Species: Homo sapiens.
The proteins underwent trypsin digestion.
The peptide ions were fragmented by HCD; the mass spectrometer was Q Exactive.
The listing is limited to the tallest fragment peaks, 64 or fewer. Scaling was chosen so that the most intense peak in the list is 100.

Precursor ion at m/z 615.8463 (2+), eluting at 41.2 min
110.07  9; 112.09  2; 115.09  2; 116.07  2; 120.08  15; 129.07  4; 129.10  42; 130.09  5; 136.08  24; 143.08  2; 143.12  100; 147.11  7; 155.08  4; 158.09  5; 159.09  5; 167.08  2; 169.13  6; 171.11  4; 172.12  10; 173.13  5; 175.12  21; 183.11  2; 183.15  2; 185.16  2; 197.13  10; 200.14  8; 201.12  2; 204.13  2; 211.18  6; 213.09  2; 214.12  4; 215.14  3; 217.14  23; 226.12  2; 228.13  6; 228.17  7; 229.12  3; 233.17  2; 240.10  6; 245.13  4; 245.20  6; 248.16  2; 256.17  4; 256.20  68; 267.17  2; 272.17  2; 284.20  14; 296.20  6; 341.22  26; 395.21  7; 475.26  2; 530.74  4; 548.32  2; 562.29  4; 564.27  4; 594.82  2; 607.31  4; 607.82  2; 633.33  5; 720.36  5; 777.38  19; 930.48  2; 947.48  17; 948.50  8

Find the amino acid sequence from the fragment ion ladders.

Precursor at m/z 615.8463 and 2+, hence neutral mass 1229.678 Da.

y series, reading in from the C-terminus, initial value water plus a proton (19.018):
y1 175.12: +156.10 = R
y? 475.26: +300.14 = a mass that would fit H + Y, or N + W
y? 562.29: +87.03 = S
y? 633.33: +71.04 = A
y? 720.36: +87.03 = S
y? 777.38: +57.02 = G
y? 947.48: +170.10 = a mass that would fit A + V, or G + L/I
Step from the final y ion to the whole peptide (MH+): 283.21 = a gap, not read here

In the b series, reading runs from the N-terminus and begins at a proton (1.007):
b1 171.11: +170.10 = L/I with the terminal +57.02
b2 284.20: +113.09 = L/I
b3 341.22: +57.02 = G

Given the precursor mass, the b ion at 341.22 and the y ion at 777.38 break bonds that are 113.09 apart: L/I

The steps fix [+57.0215]-LLGLGSAS(300.14 Da)R, where a mass stands for residues that they leave open. Mass does not tell L from I, so L stands for either.

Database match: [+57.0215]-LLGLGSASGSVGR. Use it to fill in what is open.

300.14 Da is GSVG, whose residues add up to 300.143.
Whole peptide: calculated 1229.673 Da, measured 1229.678.

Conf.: 0.85
Ions assigned: a1 143.12 | a2 256.20 | b3 341.22 | y1 175.12 | y9 777.38 | y11 947.48 | b2 284.20 | int GLG 228.13 | y1-NH3 158.09 | y7 633.33 | y8 720.36 | y6 562.29 | b1 171.11 | imm R-NH3 112.09 | y5 475.26